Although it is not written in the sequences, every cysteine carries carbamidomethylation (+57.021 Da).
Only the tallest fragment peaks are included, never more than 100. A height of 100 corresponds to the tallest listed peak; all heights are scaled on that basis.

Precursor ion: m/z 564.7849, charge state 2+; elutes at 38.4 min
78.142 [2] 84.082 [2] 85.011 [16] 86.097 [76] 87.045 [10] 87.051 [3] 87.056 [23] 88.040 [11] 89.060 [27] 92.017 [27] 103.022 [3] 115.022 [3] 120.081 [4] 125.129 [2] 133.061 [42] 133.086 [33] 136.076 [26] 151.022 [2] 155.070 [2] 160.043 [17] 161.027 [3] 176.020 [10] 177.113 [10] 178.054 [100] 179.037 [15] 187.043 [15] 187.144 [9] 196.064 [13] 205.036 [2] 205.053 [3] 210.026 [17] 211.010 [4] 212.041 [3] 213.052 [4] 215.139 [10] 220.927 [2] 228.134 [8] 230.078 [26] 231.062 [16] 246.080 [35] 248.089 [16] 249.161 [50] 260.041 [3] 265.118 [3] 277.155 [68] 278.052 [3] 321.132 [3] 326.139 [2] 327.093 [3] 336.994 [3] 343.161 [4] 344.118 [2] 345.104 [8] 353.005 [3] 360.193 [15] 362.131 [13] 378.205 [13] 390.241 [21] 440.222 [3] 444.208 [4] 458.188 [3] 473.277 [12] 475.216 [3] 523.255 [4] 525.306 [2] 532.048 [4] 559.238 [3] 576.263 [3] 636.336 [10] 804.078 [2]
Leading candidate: IYLYTLNDN
Confidence: 99%
Other contenders: none in contention
Modifications: none; Molecular formula: C52H77N11O17; Monoisotopic mass: 1127.5499 Da; Taxon: Homo sapiens; Measured neutral mass: 1127.555 Da
Annotated peaks:
mz,ion
86.10,immonium L/I
277.16,b2
249.16,a2
133.06,y1
136.08,immonium Y
230.08,y2-H2O
87.06,immonium N
390.24,b3
248.09,y2
231.06,y2-NH3
360.19,int. LYT-H2O
362.13,y3
378.21,int. LYT
88.04,immonium D
215.14,int. TL
636.34,b5-H2O
187.14,int. TL-CO
345.10,y3-NH3
228.13,int. LN
444.21,int. TLND
343.16,int. LND
475.22,y4
559.24,y5-NH3
265.12,int. YT
458.19,y4-NH3
576.26,y5
440.22,int. YLY
344.12,y3-H2O

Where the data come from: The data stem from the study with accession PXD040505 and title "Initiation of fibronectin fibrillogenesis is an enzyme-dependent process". Species: Homo sapiens. Protease for the digest: trypsin. Ions fragmented via HCD.